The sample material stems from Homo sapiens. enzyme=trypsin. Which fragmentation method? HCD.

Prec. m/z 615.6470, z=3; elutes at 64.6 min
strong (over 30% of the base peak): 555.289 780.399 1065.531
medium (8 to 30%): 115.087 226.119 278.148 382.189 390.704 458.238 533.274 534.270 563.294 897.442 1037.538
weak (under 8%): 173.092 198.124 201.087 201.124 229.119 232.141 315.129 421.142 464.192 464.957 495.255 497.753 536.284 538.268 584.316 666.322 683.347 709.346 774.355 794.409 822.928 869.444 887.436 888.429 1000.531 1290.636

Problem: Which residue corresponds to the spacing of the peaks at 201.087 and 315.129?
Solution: They sit 114.042 apart, and that matches asparagine (N) (residue mass 114.043).

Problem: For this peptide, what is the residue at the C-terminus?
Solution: R = arginine.

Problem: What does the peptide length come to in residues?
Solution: It contains 17 residues.

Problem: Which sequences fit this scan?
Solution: AENLRPSEPAPQPPEGR
Assignment confidence: 99%

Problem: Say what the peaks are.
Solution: 555.289 is y5; 1065.531 is b10; 780.399 is y7; 897.442 is b8; 226.119 is internal PQ; 1037.538 is a10; 390.704 is y7 2+; 278.148 is y5 2+; 458.238 is y4; 382.189 is y7-NH3 2+; 533.274 is b10 2+; 584.316 is b5; 198.124 is internal PQ-CO; 666.322 is y6-NH3; 497.753 is b9 2+; 822.928 is y15 2+; 201.087 is b2; 232.141 is y2; 683.347 is y6; 869.444 is a8; 173.092 is a2; 315.129 is b3; 538.268 is y5-NH3; 1290.636 is b12

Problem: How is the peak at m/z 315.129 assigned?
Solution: mz=315.129; ion=b3; description=the first 3 residues (AEN), charge 1+

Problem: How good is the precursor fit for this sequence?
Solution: m/z (calc) = 615.6465; error = +0.8 ppm.